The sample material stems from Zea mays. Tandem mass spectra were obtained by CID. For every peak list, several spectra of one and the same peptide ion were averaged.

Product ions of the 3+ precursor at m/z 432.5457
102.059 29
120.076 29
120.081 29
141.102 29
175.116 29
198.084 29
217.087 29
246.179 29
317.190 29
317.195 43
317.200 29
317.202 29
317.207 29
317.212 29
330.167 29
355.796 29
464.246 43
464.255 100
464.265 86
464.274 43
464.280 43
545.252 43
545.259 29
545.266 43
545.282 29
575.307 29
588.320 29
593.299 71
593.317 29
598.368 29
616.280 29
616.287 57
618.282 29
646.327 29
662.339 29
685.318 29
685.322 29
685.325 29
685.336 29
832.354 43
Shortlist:
  KATEDASEFAAR, probability 99%
Elemental formula: C54H86N16O21; Theoretical neutral mass: 1294.6153 Da; Backbone bonds with an ion: 6 of 11
Annotation: 120.08 [imm. F], 175.12 [y1], 317.20 [y3], 464.27 [y4], 545.26 [b5], 575.31 [y5-H2O], 593.30 [y5], 616.29 [b6], 662.34 [y6-H2O], 685.32 [b7-H2O], 832.35 [b8]